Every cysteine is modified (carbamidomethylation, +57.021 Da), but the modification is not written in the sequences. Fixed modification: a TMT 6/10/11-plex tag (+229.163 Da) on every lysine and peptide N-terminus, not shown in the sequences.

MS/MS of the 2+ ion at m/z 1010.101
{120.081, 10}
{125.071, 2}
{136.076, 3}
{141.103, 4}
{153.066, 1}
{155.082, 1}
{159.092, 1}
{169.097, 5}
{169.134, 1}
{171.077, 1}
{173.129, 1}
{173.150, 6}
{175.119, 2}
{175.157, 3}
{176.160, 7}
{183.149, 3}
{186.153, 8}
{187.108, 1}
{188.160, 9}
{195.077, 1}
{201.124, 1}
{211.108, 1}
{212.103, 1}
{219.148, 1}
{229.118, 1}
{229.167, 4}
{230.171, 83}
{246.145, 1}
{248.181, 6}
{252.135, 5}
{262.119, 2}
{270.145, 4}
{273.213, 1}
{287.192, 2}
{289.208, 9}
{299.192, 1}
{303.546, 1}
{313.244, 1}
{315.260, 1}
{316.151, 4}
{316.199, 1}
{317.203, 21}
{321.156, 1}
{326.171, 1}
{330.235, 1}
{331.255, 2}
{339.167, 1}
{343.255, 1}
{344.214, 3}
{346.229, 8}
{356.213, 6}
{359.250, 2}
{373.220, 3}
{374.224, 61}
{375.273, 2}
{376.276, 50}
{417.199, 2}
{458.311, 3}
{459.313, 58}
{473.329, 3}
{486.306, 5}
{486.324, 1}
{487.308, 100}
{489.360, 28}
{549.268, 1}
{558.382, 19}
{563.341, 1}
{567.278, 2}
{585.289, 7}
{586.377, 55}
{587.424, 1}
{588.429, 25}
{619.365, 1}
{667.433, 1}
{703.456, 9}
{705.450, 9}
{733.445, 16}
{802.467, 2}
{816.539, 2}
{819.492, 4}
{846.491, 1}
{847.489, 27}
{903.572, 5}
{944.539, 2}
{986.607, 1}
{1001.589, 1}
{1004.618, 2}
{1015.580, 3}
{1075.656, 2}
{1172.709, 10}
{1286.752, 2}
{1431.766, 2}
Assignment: SGLVFNPATSLDVLK
Reliability: very high, 99%
Runners-up: nothing close
Mods: only the fixed ones | Theoretical neutral mass: 2018.1818 Da | Intensity explained: 85% | Taxon: Emiliania huxleyi | Precursor neutral mass: 2018.187 Da | Order not shown by the fragments: none
Annotation: y1 (376.276); y2 (489.360); y3 (588.429); y4 (703.456); y5 (816.539); y6 (903.572); y7 (1004.618); y8 (1075.656); y9 (1172.709); y10 (1286.752); b1 (317.203); b2 (374.224); b3 (487.308); b4 (586.377); b5 (733.445); b6 (847.489); b7 (944.539); b8 (1015.580); b12 (1431.766); y1-NH3 (359.250); y7-H2O (986.607); b2-H2O (356.213); a1 (289.208); a2 (346.229); a3 (459.313); a4 (558.382); a5 (705.450); a6 (819.492); parent-NH3++ (1001.589); int PA-CO (141.103); int PA (169.097); int SL-CO (173.129); int SL (201.124); int NP (212.103); int LD (229.118); int PAT-H2O (252.135); int FN (262.119); int PAT (270.145); int SLD (316.151); int TSLD (417.199); int PATSLD (585.289); imm. F (120.081); intact tag (230.171)

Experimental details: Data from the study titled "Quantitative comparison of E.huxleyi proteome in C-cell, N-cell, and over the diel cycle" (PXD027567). The sample was obtained from Emiliania huxleyi. Digested with trypsin. The spectra come from Q Exactive HF, and fragmentation was by HCD.